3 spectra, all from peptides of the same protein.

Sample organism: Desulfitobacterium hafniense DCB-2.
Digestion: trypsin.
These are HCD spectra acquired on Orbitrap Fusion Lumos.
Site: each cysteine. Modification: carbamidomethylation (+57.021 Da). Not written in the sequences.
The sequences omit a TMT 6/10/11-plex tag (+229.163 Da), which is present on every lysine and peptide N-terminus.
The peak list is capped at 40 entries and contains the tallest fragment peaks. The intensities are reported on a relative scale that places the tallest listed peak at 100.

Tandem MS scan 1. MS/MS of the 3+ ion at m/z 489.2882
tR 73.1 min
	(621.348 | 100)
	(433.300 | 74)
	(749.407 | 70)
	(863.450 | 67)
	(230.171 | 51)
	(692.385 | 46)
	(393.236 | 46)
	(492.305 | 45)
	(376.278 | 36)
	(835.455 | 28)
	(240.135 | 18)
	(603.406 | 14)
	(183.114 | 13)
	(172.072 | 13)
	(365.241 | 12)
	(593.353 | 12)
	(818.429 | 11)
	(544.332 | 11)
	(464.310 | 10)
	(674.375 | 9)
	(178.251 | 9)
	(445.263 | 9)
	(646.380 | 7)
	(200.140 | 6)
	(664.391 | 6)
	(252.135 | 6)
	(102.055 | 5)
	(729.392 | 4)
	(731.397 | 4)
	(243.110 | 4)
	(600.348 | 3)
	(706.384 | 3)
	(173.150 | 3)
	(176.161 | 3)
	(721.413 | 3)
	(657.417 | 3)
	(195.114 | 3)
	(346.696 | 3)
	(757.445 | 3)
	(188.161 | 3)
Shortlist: {"YVEAGNLGGK": 0.99}
Marked peaks: 376.278 [y1], 433.300 [y2], 603.406 [y4], 393.236 [b1], 492.305 [b2], 621.348 [b3], 692.385 [b4], 749.407 [b5], 863.450 [b6], 757.445 [y6-NH3], 674.375 [b4-H2O], 731.397 [b5-H2O], 365.241 [a1], 464.310 [a2], 593.353 [a3], 664.391 [a4], 721.413 [a5], 835.455 [a6], 172.072 [internal GN], 243.110 [internal AGN], 102.055 [imm. E], 230.171 [intact tag]

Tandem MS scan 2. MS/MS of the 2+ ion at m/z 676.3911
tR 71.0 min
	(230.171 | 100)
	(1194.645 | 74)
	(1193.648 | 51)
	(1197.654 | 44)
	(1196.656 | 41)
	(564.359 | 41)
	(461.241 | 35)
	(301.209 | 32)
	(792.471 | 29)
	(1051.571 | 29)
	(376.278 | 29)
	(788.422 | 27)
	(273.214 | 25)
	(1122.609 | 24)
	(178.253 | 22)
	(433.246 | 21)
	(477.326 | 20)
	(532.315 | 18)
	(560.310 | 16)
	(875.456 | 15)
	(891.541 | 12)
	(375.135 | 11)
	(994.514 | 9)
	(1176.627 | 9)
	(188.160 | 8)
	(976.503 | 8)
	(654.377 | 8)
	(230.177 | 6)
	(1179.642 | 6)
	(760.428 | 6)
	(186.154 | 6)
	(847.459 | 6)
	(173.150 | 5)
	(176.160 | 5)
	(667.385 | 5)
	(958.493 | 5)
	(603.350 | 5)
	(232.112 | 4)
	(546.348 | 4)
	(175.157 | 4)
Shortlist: {"ACVDISTK": 0.99}
Marked peaks: 376.278 [y1], 477.326 [y2], 564.359 [y3], 792.471 [y5], 891.541 [y6], 1051.571 [y7], 301.209 [b1], 461.241 [b2], 560.310 [b3], 788.422 [b5], 875.456 [b6], 976.503 [b7], 546.348 [y3-H2O], 958.493 [b7-H2O], 273.214 [a1], 433.246 [a2], 532.315 [a3], 760.428 [a5], 847.459 [a6], 667.385 [parent-H2O 2+], 375.135 [internal CVD], 230.171 [intact tag]

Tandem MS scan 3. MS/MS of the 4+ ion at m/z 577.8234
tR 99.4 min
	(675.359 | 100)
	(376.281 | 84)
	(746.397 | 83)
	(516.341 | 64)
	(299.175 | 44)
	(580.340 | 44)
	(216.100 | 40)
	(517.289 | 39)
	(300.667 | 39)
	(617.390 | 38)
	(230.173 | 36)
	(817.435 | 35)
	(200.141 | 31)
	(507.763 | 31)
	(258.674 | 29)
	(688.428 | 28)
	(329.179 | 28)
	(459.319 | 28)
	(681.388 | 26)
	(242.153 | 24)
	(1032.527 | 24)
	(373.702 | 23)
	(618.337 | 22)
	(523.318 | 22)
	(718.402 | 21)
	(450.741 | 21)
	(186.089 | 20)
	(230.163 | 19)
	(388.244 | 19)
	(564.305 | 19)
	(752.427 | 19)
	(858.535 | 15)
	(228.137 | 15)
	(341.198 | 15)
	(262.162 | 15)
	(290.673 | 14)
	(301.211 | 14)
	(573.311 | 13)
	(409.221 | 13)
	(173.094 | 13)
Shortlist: {"ASETGAATNIIQGLATGM(ox)K": 0.99}
Marked peaks: 376.281 [y1], 523.318 [y2], 262.162 [y2 2+], 580.340 [y3], 290.673 [y3 2+], 681.388 [y4], 341.198 [y4 2+], 752.427 [y5], 301.211 [b1], 388.244 [b2], 517.289 [b3], 618.337 [b4], 675.359 [b5], 746.397 [b6], 817.435 [b7], 1032.527 [b9], 459.319 [y2-CH4SO], 230.163 [y2-CH4SO 2+], 516.341 [y3-CH4SO], 258.674 [y3-CH4SO 2+], 617.390 [y4-CH4SO], 688.428 [y5-CH4SO], 858.535 [y7-CH4SO], 718.402 [a6], 173.094 [internal AT], 186.089 [internal QG], 200.141 [internal NI-CO], 216.100 [internal TN], 228.137 [internal NI], 242.153 [internal IQ], 299.175 [internal IQG], 230.173 [intact tag]

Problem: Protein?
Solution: Putative K(+)-stimulated pyrophosphate-energized sodium pump (hppA, B8FXV7).

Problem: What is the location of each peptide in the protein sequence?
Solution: ASETGAATNIIQGLATGMK (360-378), ACVDISTK (550-557), YVEAGNLGGK (617-626).

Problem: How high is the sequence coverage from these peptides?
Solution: Covered residues: 37/671 (6%).